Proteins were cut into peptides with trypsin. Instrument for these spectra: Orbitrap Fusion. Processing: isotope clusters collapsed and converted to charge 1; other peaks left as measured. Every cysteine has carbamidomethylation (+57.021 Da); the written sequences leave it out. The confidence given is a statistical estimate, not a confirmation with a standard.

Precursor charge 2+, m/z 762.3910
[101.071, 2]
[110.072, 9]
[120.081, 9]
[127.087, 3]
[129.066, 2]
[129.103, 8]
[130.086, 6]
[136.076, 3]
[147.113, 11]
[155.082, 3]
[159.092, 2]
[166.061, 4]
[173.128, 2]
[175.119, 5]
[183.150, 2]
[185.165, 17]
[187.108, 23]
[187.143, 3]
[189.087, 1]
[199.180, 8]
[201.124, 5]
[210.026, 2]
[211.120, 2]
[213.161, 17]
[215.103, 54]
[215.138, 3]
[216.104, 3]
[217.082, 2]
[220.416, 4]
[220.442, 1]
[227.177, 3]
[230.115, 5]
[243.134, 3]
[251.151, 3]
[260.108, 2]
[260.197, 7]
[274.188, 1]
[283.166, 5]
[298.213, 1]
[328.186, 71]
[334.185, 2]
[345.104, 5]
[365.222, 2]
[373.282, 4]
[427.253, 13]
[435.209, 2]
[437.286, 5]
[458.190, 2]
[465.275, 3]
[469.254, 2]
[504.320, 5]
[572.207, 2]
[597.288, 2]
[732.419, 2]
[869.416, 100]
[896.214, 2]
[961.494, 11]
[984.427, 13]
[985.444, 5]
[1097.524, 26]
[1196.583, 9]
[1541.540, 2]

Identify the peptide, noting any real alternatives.
DVLVLDPSSEFFR
Match probability: 99%

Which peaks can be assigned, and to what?
Imm-F (120.081), y(1) (175.119), int VL-CO (185.165), a(2) (187.108), int SE-CO (189.087), int VL (213.161), b(2) (215.103), int SE (217.082), b(3) (328.186), b(4) (427.253), y(7)++ (435.209), y(3) (469.254), y(7) (869.416), y(8) (984.427), y(9) (1097.524), y(10) (1196.583)

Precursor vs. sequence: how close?
Since the calculated m/z is 762.3907, the error works out to +0.5 ppm.

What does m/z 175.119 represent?
The peak at m/z 175.119 belongs to y(1), i.e. the last residue (R), charge 1+.

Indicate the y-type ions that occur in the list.
y1, y3, y7, y8, y9 and y10.